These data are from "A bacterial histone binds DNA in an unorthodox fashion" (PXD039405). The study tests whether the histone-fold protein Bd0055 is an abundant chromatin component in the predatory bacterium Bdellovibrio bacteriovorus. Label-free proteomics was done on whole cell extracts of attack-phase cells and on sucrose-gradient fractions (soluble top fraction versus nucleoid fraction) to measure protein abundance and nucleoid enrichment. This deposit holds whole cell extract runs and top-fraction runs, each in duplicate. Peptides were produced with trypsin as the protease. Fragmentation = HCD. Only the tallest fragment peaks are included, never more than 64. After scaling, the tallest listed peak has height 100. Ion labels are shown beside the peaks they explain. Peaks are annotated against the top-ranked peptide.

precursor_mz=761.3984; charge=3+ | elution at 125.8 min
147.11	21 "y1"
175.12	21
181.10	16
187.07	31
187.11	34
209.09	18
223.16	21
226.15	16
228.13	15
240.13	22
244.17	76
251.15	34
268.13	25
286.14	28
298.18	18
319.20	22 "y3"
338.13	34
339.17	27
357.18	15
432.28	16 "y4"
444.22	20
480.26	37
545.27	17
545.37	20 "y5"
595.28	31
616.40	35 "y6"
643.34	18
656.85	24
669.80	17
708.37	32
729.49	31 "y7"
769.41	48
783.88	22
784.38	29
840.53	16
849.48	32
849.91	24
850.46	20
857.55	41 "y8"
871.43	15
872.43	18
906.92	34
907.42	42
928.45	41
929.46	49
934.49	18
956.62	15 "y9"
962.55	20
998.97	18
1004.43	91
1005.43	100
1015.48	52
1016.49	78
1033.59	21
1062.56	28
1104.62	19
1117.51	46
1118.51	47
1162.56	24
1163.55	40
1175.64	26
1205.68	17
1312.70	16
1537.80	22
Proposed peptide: FK(cm)TSDLDTGSSEVQIALLTAK (0.35)
Neutral mass: 2281.173 Da